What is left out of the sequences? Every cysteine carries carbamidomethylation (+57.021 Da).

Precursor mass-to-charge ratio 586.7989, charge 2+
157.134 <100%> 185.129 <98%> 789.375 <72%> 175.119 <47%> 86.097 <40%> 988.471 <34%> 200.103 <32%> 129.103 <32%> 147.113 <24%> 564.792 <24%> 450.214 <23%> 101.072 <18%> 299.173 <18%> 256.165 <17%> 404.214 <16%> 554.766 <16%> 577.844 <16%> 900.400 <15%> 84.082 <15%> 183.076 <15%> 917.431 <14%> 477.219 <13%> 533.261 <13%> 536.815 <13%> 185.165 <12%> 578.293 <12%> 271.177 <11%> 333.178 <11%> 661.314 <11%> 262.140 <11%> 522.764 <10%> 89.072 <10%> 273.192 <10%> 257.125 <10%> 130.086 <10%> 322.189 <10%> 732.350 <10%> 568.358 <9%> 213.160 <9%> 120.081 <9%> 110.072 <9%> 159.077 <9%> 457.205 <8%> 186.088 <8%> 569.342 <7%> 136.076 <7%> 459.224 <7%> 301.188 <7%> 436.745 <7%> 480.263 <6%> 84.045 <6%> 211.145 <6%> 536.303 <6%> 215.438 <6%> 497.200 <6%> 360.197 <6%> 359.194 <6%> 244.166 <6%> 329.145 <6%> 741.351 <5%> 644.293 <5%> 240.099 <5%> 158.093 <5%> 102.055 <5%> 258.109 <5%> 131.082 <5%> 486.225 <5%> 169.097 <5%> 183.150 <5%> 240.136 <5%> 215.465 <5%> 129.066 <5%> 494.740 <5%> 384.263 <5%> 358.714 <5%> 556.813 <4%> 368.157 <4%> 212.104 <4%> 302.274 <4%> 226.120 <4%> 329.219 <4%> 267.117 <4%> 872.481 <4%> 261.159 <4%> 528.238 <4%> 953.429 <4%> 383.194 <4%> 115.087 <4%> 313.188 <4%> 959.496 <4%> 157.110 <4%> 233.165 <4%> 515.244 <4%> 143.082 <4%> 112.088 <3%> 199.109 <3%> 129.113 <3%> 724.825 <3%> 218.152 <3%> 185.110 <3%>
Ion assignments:
147.113 y1+ +K
262.140 y2+ +D
333.178 y3+ +A
404.214 y4+ +A
533.261 y5+ +E
661.314 y6+ +Q
732.350 y7+ +A
789.375 y8+ +G
917.431 y9+ +Q
459.224 y9++
988.471 y10+ +A
494.740 y10++
185.129 b2+ +AL
256.165 b3+ +A
129.103 y1-H2O+
130.086 y1-NH3+
515.244 y5-H2O+
644.293 y6-NH3+
900.400 y9-NH3+
450.214 y9-H2O++
486.225 y10-NH3++
157.134 a2+
115.087 int. AA-CO
129.066 int. GA
143.082 int. AA
158.093 int. QG-CO
186.088 int. QG
200.103 int. AQ
240.099 int. QE-H2O
257.125 int. AQG
258.109 int. QE
313.188 int. LAQ
329.145 int. AQE
84.045 imm. E-H2O
84.082 imm. K-NH3
86.097 imm. L/I
101.072 imm. Q
102.055 imm. E
Suggested sequence: ALAQGAQEAADK (very high, 99%)
Formula: C48H81N15O19; Explained intensity: 59%; Bonds covered: 10 of 11; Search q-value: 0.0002; Organism: Ectocarpus siliculosus

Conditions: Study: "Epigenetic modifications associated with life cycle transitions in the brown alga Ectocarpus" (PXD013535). Biological source: Ectocarpus siliculosus. Sample conditions: strain: Ec32; material: histones from isolated nuclei; extract: acid-extracted histones, SDS-PAGE gel band, protease digest. Cleavage enzyme: trypsin. These are HCD spectra acquired on Q Exactive HF-X.